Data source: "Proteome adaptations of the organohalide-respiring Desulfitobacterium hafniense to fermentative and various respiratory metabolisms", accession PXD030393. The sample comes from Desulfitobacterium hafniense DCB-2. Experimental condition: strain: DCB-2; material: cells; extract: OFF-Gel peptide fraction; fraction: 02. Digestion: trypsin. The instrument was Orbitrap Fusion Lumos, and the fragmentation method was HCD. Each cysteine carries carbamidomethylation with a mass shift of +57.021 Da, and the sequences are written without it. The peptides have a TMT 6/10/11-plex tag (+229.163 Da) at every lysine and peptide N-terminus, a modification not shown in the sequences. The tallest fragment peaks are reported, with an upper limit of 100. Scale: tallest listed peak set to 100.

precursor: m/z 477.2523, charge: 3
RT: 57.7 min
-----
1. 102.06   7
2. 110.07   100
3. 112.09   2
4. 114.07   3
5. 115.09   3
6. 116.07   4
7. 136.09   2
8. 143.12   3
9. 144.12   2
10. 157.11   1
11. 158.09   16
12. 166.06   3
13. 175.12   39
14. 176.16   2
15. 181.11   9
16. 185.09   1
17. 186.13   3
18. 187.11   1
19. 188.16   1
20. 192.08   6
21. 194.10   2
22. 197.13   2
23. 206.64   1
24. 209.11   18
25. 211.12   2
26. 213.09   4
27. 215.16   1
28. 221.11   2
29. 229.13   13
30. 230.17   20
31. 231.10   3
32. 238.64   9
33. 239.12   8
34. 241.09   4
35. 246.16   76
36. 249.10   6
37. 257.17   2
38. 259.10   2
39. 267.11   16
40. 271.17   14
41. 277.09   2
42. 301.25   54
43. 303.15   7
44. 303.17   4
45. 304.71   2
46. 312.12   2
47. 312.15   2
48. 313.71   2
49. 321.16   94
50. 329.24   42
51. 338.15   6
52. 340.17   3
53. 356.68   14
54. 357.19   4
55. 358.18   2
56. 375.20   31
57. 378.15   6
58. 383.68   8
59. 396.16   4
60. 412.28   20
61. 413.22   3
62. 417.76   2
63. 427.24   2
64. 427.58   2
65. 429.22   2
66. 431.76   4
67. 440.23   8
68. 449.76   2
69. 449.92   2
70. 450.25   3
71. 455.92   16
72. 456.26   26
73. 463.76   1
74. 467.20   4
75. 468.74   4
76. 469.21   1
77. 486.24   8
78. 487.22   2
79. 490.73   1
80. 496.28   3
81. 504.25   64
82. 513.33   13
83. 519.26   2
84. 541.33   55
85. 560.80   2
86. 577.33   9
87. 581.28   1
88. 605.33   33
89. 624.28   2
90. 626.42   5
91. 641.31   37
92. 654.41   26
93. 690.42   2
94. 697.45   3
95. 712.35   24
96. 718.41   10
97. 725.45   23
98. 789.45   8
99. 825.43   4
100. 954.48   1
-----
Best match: VM(ox)ELAHEEAR
Assignment confidence: 99%
Also possible: none
Precursor mass error: +8.1 ppm | Backbone bonds with an ion: 9 of 9 | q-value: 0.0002 | Protein match: ATPase AAA-2 domain protein (Dhaf_0389, B8G1T3) | Taxon: Desulfitobacterium hafniense | Precursor neutral mass: 1428.735 Da | Residues whose order the peaks leave open: none
Labelled peaks: 102.06 immonium E | 110.07 immonium H | 112.09 immonium R-NH3 | 157.11 y1-H2O | 158.09 y1-NH3 | 175.12 y1 | 181.11 internal AH-CO | 209.11 internal AH | 229.13 y2-NH3 | 230.17 intact tag | 231.10 internal EE-CO | 239.12 internal HE-CO | 241.09 internal EE-H2O | 246.16 y2 | 249.10 internal HE-H2O | 259.10 internal EE | 267.11 internal HE | 277.09 internal M(ox)E | 301.25 a1 | 312.15 y5-H2O^2+ | 321.16 y5^2+ | 329.24 b1 | 338.15 internal AHE | 356.68 y6^2+ | 357.19 y3-H2O | 358.18 y3-NH3 | 375.20 y3 | 378.15 internal HEE-H2O | 396.16 internal HEE | 412.28 b2-CH4SO | 413.22 y7^2+ | 455.92 prec-CH4SO^3+ | 456.26 prec-CH4SO^3+ iso1 | 463.76 b6^2+ | 467.20 internal AHEE | 468.74 y8-H2O^2+ | 486.24 y4-H2O | 487.22 y4-NH3 | 504.25 y4 | 541.33 b3-CH4SO | 577.33 a3 | 605.33 b3 | 624.28 y5-NH3 | 641.31 y5 | 654.41 b4-CH4SO | 690.42 a4 | 712.35 y6 | 718.41 b4 | 725.45 b5-CH4SO | 789.45 b5 | 825.43 y7 | 954.48 y8